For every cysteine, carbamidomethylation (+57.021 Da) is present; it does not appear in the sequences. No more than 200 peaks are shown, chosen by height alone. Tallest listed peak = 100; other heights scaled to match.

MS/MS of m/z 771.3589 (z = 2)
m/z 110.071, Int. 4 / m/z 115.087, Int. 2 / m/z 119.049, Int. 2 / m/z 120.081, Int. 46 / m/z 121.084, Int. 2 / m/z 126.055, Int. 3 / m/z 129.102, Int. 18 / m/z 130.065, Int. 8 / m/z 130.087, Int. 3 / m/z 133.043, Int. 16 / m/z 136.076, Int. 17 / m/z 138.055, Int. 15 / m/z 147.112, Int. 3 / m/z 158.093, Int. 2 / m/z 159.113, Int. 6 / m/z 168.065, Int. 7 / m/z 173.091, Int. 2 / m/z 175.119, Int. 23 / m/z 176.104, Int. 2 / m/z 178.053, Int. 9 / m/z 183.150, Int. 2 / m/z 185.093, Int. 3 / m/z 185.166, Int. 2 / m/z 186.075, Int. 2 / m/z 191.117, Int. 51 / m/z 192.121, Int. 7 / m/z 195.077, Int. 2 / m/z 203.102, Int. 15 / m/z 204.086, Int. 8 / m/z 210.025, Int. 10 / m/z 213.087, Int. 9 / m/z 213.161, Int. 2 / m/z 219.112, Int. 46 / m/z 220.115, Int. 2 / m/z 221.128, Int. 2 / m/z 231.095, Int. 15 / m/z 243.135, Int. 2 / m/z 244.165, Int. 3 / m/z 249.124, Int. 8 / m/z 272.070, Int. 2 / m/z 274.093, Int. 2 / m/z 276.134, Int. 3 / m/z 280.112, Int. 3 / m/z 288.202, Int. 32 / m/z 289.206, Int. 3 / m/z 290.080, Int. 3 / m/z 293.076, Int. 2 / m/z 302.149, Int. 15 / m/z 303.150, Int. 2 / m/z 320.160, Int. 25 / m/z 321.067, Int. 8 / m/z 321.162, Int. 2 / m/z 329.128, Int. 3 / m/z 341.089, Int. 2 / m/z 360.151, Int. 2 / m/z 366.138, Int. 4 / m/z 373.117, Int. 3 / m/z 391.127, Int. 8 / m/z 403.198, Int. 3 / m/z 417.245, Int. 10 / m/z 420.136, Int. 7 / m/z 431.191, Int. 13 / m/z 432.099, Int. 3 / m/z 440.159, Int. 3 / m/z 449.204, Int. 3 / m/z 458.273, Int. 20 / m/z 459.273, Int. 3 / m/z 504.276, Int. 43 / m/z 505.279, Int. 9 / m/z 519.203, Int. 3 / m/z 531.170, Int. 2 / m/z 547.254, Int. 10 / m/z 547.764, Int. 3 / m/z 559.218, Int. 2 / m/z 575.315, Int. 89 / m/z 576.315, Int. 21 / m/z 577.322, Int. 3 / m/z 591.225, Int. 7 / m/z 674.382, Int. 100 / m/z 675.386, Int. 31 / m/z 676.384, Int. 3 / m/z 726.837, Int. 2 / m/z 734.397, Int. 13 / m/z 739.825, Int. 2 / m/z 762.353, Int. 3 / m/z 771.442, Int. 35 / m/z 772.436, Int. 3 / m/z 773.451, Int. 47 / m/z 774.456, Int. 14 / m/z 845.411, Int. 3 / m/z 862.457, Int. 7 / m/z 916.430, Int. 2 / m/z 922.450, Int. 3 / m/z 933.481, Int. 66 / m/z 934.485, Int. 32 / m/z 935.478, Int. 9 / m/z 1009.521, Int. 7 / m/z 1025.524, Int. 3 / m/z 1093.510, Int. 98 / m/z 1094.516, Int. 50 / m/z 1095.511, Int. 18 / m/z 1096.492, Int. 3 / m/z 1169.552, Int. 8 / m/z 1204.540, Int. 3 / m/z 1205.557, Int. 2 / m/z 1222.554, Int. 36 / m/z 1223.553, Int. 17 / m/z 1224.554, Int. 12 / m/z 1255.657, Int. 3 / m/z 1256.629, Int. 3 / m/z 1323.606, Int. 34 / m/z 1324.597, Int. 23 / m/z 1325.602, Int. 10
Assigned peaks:
120.081  immonium F
121.084  immonium F iso1
133.043  immonium C(cam)
158.093  y1-NH3
175.119  y1
191.117  a2
192.121  a2 iso1
203.102  internal TE-CO
213.087  internal TE-H2O
219.112  b2
220.115  b2 iso1
221.128  internal FT-CO
231.095  internal TE
243.135  internal Q(+0.98)L
249.124  internal FT
272.070  internal EC-H2O
288.202  y2
289.206  y2 iso1
290.080  internal EC
293.076  internal CC-CO
302.149  b3-H2O
303.150  b3-H2O iso1
320.160  b3
321.067  internal CC
321.162  b3 iso1
373.117  internal TEC-H2O
391.127  internal TEC
417.245  y3
420.136  internal CCV
431.191  b4-H2O
449.204  b4
504.276  y4
505.279  y4 iso1
519.203  internal CCVV
547.254  y9++
575.315  y5
576.315  y5 iso1
577.322  y5 iso2
591.225  b5-H2O
674.382  y6
675.386  y6 iso1
676.384  y6 iso2
726.837  y12-H2O++
762.353  precursor-H2O++
773.451  y7
774.456  y7 iso1
933.481  y8
934.485  y8 iso1
1093.510  y9
1094.516  y9 iso1
1095.511  y9 iso2
1204.540  y10-H2O
1222.554  y10
1223.553  y10 iso1
1224.554  y10 iso2
1323.606  y11
Candidate peptides:
1) AFTECCVVASQ(+0.98)LR - very strong
Theoretical neutral mass: 1540.7014 Da
Precursor error: +1.2 ppm
Explained intensity: 77%
Cleavages seen: 11 of 12
From protein: Complement C5 (C5, P01031)
Position in protein: 727-739
Observed mass: 1540.703 Da

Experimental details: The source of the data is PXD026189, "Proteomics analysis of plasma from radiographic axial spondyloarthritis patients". Sample origin: Homo sapiens. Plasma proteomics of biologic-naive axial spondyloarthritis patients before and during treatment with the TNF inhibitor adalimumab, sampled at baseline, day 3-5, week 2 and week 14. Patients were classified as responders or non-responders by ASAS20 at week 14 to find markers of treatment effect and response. Conditions of this sample: material: depleted plasma; time: baseline; treatment: none (pre-treatment); clinical group: axial spondyloarthritis, responder. Peptides were generated by digestion with trypsin. Run on Q Exactive HF.